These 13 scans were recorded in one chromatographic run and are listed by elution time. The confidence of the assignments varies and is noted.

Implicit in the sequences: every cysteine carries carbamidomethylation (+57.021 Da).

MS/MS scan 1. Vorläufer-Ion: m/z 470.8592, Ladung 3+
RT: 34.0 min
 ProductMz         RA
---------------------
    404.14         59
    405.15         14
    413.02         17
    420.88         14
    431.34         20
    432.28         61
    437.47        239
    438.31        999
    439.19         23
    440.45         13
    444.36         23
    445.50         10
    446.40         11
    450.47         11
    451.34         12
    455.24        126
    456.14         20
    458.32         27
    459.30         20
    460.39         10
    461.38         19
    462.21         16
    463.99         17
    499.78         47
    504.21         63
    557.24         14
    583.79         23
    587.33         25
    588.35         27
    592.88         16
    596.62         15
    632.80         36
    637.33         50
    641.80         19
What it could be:
* HCDSIARS[Phospho]PCK, 0.85
* HCDS[Phospho]IARSPCK, 0.10
Same sequence; the site is what is uncertain.
Monoisotopic mass: 1409.5581 Da | Cleavages seen: 3 of 10 | Order not fixed by the main ion series: C2-S8, P9-C10
Assigned peaks for the first candidate: 438.31 is p-H3PO4^3+, 455.24 is b8-H3PO4^2+, 404.14 is y3, 637.33 is y10^2+, 632.80 is b10^2+, 588.35 is y10-H3PO4^2+, 583.79 is b10-H3PO4^2+, 405.15 is y3 isotope

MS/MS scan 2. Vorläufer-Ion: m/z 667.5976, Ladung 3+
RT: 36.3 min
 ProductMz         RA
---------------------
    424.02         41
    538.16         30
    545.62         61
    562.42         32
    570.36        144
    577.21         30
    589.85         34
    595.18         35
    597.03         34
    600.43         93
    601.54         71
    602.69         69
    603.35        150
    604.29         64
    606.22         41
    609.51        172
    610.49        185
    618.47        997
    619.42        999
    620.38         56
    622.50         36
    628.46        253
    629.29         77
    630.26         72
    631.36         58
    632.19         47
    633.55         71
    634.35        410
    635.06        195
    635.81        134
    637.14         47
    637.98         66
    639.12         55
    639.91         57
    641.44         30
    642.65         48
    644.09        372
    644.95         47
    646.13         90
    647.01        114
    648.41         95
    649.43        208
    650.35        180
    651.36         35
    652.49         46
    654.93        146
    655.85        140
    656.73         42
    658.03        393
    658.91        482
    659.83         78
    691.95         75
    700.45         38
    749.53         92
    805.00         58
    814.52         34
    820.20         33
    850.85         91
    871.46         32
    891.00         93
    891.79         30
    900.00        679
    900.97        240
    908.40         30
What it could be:
* AMGDEDSGDSDTSPKPS[Phospho]PK, 0.60
* AMGDEDSGDSDTS[Phospho]PKPSPK, 0.30
Same sequence; the site is what is uncertain.
Assigned peaks for the first candidate: 900.00 is y17^2+, 644.09 is y18^3+, 648.41 is y12^2+, 600.43 is y17^3+, 891.00 is y17-H2O^2+, 749.53 is y14^2+, 850.85 is y17-H3PO4^2+

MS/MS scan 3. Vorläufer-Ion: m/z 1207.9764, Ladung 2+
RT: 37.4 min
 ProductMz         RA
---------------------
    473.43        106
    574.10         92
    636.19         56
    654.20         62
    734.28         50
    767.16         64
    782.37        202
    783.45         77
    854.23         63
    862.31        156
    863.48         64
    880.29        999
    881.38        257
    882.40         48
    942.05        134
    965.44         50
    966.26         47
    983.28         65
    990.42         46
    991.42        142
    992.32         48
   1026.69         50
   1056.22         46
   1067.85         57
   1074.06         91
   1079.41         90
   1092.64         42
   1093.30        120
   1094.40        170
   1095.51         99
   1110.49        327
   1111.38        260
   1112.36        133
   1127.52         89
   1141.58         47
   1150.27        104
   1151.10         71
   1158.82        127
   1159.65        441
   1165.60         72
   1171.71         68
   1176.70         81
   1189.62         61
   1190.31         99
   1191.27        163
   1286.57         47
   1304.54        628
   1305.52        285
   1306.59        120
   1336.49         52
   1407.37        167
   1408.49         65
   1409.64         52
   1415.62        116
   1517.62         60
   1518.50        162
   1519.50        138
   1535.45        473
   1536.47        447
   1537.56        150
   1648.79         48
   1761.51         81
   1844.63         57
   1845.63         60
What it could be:
* SEM[Oxidation]CENSEQPQAQPET[Phospho]PTQK, 0.85
* SEM[Oxidation]CENSEQPQAQPETPT[Phospho]QK, 0.15
Same sequence; the site is what is uncertain.
Monoisotopic mass: 2413.9403 Da | Cleavages seen: 10 of 19 | Order not fixed by the main ion series: S1-M3, C4-N6, P10-Q11, P14-E15, P17-K20
Assigned peaks for the first candidate: 880.29 is y7, 1304.54 is y11, 1535.45 is b13, 1536.47 is b13 isotope, 1305.52 is y11 isotope, 881.38 is y7 isotope, 782.37 is y7-H3PO4, 1094.40 is b9-NH3, 1407.37 is b12, 1191.27 is b10-NH3, 1518.50 is b13-NH3, 862.31 is y7-H2O, 991.42 is y8-NH3, 1519.50 is b13-NH3 isotope, 1158.82 is p-H3PO4^2+, 1093.30 is b9-H2O, 1415.62 is y12-NH3, 473.43 is y4, 1095.51 is b9-NH3 isotope, 1190.31 is b10-H2O, 1079.41 is y9, 1761.51 is b15, 1408.49 is b12 isotope, 983.28 is b8, 767.16 is b6, 863.48 is y7-H2O isotope, 854.23 is b7, 654.20 is y5, 1189.62 is y10-H2O, 1845.63 is b16-H3PO4 isotope, 1517.62 is b13-H2O, 1844.63 is b16-H3PO4, 1336.49 is b11, 965.44 is b8-H2O, 1026.69 is y17^2+, 992.32 is y8-NH3 isotope, 1648.79 is y14, 1286.57 is y11-H2O, 990.42 is y8-H2O

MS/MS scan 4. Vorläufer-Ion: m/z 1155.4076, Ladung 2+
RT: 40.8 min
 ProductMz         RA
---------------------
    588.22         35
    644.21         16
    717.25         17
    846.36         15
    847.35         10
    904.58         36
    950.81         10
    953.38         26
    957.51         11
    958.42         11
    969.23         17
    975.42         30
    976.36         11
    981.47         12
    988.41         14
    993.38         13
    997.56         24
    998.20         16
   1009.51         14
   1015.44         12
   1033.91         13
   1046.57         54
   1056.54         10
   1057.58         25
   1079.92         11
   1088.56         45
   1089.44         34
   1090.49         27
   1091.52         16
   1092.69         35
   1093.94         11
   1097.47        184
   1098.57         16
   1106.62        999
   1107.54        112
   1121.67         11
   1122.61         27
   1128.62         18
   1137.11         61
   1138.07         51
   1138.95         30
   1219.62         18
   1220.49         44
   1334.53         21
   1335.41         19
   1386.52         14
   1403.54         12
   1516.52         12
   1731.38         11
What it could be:
* AFGESSTES[Phospho]DEDEEEGCSHK, 0.50
* AFGES[Phospho]STESDEDEEEGCSHK, 0.20
* AFGESS[Phospho]TESDEDEEEGCSHK, 0.15
* AFGESST[Phospho]ESDEDEEEGCSHK, 0.10
Same sequence; the site is what is uncertain.
Assigned peaks for the first candidate: 1106.62 is p-H3PO4^2+, 1046.57 is y18^2+, 1220.49 is b11, 904.58 is y16-H3PO4^2+, 588.22 is y5, 975.42 is y8, 1122.61 is b11-H3PO4, 953.38 is y16^2+, 997.56 is y18-H3PO4^2+, 1334.53 is y11, 993.38 is b10-H3PO4, 1403.54 is y12-H3PO4

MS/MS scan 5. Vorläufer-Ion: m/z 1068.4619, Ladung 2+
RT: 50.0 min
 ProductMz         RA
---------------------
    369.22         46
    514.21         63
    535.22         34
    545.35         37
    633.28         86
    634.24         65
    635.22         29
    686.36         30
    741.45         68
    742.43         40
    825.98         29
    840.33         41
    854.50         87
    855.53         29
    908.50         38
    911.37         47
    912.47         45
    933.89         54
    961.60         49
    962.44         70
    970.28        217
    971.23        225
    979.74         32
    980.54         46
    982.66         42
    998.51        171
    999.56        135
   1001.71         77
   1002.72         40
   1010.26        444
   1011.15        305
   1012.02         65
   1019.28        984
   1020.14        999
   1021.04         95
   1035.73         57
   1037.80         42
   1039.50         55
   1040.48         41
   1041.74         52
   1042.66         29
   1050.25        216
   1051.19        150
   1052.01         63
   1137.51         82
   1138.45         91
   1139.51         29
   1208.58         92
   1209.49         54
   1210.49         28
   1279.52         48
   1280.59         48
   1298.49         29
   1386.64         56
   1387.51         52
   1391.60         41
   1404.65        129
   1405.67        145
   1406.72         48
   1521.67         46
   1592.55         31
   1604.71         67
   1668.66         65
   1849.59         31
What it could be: none found

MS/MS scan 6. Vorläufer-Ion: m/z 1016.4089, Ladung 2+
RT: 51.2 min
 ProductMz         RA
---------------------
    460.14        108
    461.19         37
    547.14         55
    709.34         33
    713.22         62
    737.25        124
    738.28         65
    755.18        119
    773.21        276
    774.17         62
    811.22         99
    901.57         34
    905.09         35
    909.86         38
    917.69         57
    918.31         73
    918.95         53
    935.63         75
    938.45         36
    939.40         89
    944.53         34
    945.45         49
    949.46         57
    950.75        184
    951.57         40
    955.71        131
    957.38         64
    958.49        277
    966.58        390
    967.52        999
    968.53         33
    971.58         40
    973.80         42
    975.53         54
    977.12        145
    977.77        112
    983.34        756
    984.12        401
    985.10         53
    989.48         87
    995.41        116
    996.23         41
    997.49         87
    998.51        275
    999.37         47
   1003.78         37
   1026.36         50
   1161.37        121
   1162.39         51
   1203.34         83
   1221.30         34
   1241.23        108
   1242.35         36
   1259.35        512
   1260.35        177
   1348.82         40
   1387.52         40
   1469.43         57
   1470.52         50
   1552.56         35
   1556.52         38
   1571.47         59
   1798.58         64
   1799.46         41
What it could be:
* M[Oxidation]GPSSSPIPS[Phospho]PSPS[Phospho]PTDSK, 0.45
* M[Oxidation]GPSSSPIPSPS[Phospho]PS[Phospho]PTDSK, 0.30
* M[Oxidation]GPSSSPIPS[Phospho]PS[Phospho]PSPTDSK, 0.05
Same sequence; the site is what is uncertain.
Assigned peaks for the first candidate: 967.52 is p-H3PO4^2+, 1259.35 is y11, 773.21 is b8, 1260.35 is y11 isotope, 1161.37 is y11-H3PO4, 755.18 is b8-H2O, 995.41 is y9, 1241.23 is y11-H2O, 811.22 is y7, 939.40 is b10-H3PO4, 1203.34 is b12-H2O, 1798.58 is b17, 774.17 is b8 isotope, 713.22 is y7-H3PO4, 1469.43 is y13, 547.14 is y5, 1470.52 is y13 isotope, 996.23 is y9 isotope, 1799.46 is b17 isotope, 1387.52 is b14-H3PO4, 1556.52 is y14, 1221.30 is b12

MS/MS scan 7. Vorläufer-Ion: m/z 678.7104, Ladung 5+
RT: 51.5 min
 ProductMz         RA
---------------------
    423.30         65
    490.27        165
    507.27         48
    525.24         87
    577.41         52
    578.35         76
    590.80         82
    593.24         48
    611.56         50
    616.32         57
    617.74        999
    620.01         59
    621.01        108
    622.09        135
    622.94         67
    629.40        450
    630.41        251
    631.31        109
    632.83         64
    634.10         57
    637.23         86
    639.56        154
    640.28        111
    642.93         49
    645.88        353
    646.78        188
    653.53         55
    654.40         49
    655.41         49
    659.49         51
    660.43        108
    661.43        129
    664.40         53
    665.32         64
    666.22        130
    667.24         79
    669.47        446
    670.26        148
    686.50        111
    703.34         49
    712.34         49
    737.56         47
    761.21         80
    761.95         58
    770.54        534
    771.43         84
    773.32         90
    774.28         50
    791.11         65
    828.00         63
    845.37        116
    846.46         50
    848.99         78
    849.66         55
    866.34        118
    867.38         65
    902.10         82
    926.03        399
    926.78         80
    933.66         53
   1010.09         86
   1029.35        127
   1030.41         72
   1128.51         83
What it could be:
* ASAPRPPPAPADGADPAPVEESEARPDGEGS[Phospho]PSK, 0.65
* ASAPRPPPAPADGADPAPVEES[Phospho]EARPDGEGSPSK, 0.15
* ASAPRPPPAPADGADPAPVEESEARPDGEGSPS[Phospho]K, 0.10
Same sequence; the site is what is uncertain.
Assigned peaks for the first candidate: 617.74 is y17^3+, 770.54 is b17^2+, 926.03 is y17^2+, 666.22 is y6-H2O, 845.37 is b9, 686.50 is b15^2+, 660.43 is b7-NH3, 1010.09 is y19^2+, 1128.51 is b12, 590.80 is y11^2+, 846.46 is b9 isotope

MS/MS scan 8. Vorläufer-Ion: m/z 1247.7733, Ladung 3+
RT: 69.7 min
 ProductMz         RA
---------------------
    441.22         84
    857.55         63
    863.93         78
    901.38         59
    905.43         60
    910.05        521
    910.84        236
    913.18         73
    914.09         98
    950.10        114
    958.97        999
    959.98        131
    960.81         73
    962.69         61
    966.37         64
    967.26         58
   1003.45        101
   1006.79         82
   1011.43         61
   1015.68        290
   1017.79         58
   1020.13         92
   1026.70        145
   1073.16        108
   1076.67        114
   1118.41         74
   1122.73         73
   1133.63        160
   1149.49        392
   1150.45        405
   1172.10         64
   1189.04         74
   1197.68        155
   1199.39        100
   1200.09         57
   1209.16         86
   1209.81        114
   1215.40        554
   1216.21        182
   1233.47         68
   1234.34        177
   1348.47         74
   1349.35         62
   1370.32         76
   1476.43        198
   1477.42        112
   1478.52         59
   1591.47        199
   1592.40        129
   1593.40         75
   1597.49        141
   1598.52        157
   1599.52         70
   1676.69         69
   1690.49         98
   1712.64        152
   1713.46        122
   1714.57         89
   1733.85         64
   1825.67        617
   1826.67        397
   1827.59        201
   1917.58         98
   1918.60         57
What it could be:
* FSEMMDHM[Oxidation]GGDEDVDLPEVDGADDDSQDS[Phospho]DDEK, 0.40
* FSEM[Oxidation]MDHMGGDEDVDLPEVDGADDDS[Phospho]QDSDDEK, 0.15
* FSEMMDHM[Oxidation]GGDEDVDLPEVDGADDDS[Phospho]QDSDDEK, 0.15
* FSEMM[Oxidation]DHMGGDEDVDLPEVDGADDDS[Phospho]QDSDDEK, 0.15
Same sequence; the site is what is uncertain.
Assigned peaks for the first candidate: 958.97 is y17^2+, 1825.67 is b16, 1215.40 is p-H3PO4^3+, 910.05 is y17-H3PO4^2+ or y16^2+, 1826.67 is b16 isotope, 1015.68 is y18^2+, 1591.47 is y14, 1476.43 is y13, 1133.63 is b20^2+, 1598.52 is b14 isotope, 1197.68 is b22^2+, 1712.64 is b15, 1026.70 is b18^2+, 1597.49 is b14, 1592.40 is y14 isotope, 1713.46 is b15 isotope, 1477.42 is y13 isotope, 1073.16 is y19^2+, 1003.45 is y8, 1690.49 is y15, 1370.32 is b25^2+, 1348.47 is y11, 1118.41 is y9, 913.18 is b16^2+, 1122.73 is y20^2+, 1233.47 is y10, 966.37 is y18-H3PO4^2+, 1733.85 is b31^2+, 1349.35 is y11 isotope, 905.43 is y8-H3PO4, 901.38 is y16-H2O^2+

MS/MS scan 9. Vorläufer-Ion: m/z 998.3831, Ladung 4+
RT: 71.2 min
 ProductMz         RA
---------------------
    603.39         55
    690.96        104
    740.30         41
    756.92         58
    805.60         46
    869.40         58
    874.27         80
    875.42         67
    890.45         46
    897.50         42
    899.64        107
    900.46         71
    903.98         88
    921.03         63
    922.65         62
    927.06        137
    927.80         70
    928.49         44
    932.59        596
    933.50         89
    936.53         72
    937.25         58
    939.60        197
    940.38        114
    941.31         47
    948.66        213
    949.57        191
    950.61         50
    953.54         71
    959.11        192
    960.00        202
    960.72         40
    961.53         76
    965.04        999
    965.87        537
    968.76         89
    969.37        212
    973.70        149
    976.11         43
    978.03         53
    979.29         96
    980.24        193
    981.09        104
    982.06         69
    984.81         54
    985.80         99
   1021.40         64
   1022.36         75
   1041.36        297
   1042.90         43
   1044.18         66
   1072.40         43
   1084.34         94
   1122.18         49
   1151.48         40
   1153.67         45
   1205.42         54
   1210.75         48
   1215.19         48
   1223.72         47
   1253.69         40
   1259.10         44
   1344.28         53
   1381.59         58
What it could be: none found

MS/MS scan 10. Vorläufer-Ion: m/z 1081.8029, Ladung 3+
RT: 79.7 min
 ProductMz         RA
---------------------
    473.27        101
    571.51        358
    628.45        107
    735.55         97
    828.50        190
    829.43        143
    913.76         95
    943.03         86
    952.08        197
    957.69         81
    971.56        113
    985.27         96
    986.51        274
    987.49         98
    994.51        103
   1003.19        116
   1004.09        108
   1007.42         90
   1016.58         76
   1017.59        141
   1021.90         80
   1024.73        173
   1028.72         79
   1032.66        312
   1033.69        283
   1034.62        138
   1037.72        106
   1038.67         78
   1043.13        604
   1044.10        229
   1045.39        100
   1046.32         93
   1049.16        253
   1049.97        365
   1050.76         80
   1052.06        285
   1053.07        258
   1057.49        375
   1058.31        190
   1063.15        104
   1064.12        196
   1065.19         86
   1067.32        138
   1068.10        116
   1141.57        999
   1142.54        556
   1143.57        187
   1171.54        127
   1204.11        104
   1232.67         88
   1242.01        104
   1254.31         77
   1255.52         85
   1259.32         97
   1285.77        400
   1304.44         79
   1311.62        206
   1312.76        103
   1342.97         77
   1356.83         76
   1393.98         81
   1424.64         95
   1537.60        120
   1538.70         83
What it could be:
* ATT[Phospho]PQLTDVS[Phospho]EDLDQQSLPSEPEEALNR, 0.45
* ATTPQLT[Phospho]DVS[Phospho]EDLDQQSLPSEPEEALNR, 0.10
* AT[Phospho]TPQLTDVS[Phospho]EDLDQQSLPSEPEEALNR, 0.10
* ATT[Phospho]PQLTDVSEDLDQQS[Phospho]LPSEPEEALNR, 0.05
Same sequence; the site is what is uncertain.
Assigned peaks for the first candidate: 1141.57 is y10, 1043.13 is b18-H2O^2+, 1142.54 is y10 isotope, 571.51 is y10^2+, 986.51 is b17-H2O^2+, 1049.16 is p-H3PO4^3+, 952.08 is b16^2+, 828.50 is y7, 1003.19 is b18-H3PO4^2+, 473.27 is y4, 735.55 is y13^2+, 913.76 is y16^2+, 1007.42 is b9, 943.03 is b16-H2O^2+, 957.69 is y8

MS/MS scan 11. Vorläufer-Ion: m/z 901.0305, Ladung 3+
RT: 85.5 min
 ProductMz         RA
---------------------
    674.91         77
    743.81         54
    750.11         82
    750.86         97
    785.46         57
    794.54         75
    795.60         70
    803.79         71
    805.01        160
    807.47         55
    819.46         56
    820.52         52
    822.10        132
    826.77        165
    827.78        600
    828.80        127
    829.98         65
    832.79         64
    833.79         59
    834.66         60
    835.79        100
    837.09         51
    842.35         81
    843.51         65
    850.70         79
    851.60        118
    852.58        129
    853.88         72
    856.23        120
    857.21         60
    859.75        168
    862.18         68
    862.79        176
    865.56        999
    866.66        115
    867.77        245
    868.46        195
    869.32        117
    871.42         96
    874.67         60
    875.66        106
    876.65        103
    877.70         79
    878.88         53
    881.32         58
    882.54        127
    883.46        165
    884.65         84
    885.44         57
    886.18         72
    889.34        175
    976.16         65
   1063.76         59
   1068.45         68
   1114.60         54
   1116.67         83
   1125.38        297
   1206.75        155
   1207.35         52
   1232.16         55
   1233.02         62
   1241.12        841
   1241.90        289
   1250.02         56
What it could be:
* DKEET[Phospho]EGNESSEATS[Phospho]PVNAIYSLA, 0.30
* DKEETEGNES[Phospho]SEATS[Phospho]PVNAIYSLA, 0.25
* DKEETEGNESS[Phospho]EATS[Phospho]PVNAIYSLA, 0.20
Same sequence; the site is what is uncertain.
Assigned peaks for the first candidate: 1241.12 is b22-H2O^2+, 1125.38 is b20^2+, 868.46 is p-H3PO4^3+, 1206.75 is b21^2+, 1068.45 is b19^2+, 1250.02 is b22^2+, 743.81 is b13^2+, 1114.60 is y10

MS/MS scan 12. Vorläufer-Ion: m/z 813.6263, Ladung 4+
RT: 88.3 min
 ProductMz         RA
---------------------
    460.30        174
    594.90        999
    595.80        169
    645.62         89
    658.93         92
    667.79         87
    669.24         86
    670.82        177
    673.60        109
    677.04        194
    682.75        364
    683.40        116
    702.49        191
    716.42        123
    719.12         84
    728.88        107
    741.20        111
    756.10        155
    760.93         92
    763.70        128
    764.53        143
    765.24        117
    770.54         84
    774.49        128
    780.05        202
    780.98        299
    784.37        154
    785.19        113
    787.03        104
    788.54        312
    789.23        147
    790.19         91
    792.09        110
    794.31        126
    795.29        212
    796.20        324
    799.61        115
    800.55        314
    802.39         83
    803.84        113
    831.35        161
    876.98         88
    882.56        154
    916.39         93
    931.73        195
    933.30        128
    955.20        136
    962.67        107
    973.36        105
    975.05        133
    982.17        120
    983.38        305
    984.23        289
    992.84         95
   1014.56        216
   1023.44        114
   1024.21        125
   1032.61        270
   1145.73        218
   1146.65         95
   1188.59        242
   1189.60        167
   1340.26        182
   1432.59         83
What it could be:
* KLES[Phospho]PPPSTNPFLEDETTPEMEELALEK, 0.75
* KLESPPPS[Phospho]TNPFLEDETTPEMEELALEK, 0.10
Same sequence; the site is what is uncertain.
Assigned peaks for the first candidate: 594.90 is y10^2+, 800.55 is b14-H2O^2+, 983.38 is b18-H3PO4^2+, 1032.61 is b18^2+, 1188.59 is y10, 1145.73 is b20^2+, 931.73 is b16^2+, 702.49 is y6, 1340.26 is b23^2+, 460.30 is y4, 1189.60 is y10 isotope, 831.35 is y7, 882.56 is y15^2+ or b16-H3PO4^2+, 789.23 is p-H3PO4^4+, 933.30 is b17-H3PO4^2+, 982.17 is b17^2+, 962.67 is y8, 916.39 is b8

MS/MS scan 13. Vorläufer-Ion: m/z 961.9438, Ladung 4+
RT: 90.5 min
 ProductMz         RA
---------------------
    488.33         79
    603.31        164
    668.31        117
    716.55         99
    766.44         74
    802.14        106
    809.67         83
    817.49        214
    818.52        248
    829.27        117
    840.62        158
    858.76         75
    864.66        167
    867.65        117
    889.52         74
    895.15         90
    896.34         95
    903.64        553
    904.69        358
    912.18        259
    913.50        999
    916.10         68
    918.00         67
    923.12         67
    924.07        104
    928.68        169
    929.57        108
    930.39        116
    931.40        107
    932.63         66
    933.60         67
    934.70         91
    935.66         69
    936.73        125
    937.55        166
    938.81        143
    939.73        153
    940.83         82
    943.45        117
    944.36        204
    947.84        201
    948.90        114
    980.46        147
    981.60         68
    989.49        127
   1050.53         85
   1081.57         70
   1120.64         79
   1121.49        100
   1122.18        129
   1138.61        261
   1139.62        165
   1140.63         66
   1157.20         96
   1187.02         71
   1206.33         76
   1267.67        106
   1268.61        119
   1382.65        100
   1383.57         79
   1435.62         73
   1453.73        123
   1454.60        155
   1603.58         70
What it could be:
* LAS[Phospho]PSGS[Phospho]TSSGLEVVAPEVTSAPVSGPGILDDSATICR, 0.10
* LAS[Phospho]PS[Phospho]GSTSSGLEVVAPEVTSAPVSGPGILDDSATICR, 0.10
* LAS[Phospho]PSGSTS[Phospho]SGLEVVAPEVTSAPVSGPGILDDSATICR, 0.10
* LAS[Phospho]PSGSTSS[Phospho]GLEVVAPEVTSAPVSGPGILDDSATICR, 0.05
Same sequence; the site is what is uncertain.
Assigned peaks for the first candidate: 603.31 is y5-NH3 or b12^2+, 1454.60 is b30^2+, 930.39 is b9-H2O, 1121.49 is y22^2+, 1157.20 is y23^2+, 1050.53 is y9, 1187.02 is b25-H3PO4^2+, 1603.58 is b16, 916.10 is b19-H3PO4^2+

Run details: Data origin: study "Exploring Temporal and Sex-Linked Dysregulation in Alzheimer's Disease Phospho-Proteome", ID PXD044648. Species sampled: Mus musculus. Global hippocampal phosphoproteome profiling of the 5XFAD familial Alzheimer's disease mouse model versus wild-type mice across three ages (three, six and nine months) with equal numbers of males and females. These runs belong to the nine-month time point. Experimental condition: material: hippocampus; time: 9 months of age; extract: TiO2-enriched phosphopeptides. The digest was prepared with trypsin. The mass spectrometer used was LTQ Orbitrap Elite, with CID as the fragmentation method. The fragment scans are low resolution (about ±0.5 m/z).